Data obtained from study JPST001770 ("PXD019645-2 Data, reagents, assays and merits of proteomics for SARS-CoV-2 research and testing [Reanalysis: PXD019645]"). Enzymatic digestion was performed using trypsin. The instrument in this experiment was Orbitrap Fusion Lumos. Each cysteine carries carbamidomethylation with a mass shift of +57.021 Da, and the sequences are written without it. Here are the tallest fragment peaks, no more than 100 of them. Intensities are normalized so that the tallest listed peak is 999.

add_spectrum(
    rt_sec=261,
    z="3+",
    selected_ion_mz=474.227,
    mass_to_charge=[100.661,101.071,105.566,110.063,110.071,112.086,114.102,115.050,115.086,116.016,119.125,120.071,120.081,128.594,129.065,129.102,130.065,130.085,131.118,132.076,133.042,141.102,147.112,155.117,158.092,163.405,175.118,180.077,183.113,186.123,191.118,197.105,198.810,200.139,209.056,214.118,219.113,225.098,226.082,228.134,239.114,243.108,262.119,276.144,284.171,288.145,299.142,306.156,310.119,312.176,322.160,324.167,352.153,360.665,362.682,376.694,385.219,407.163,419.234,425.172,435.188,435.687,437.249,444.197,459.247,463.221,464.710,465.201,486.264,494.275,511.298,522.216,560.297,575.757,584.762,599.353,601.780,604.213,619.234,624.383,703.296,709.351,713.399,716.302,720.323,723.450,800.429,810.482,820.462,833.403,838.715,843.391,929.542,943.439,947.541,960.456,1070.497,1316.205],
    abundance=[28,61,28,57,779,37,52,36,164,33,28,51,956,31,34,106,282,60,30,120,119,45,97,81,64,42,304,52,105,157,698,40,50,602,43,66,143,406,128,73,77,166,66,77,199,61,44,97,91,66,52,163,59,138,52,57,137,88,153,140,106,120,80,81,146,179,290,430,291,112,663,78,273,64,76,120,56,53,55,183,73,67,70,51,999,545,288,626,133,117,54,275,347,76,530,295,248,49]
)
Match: AFNQCSNLTTHK
Confidence: 0.99
Theoretical neutral mass: 1419.6565 Da
Matched intensity: 29%
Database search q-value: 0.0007
Labelled peaks:
120.081  F immonium
110.071  H immonium
191.118  a2
960.456  y8
486.264  y4
800.429  y7
1070.497  y9-H2O
284.171  y2
219.113  b2
385.219  y3
599.353  y5
133.042  C(cam) immonium
129.102  y1-H2O
147.112  y1
943.439  y8-NH3
713.399  y6
101.071  Q immonium
130.085  y1-NH3
601.780  y10++
604.213  b5-NH3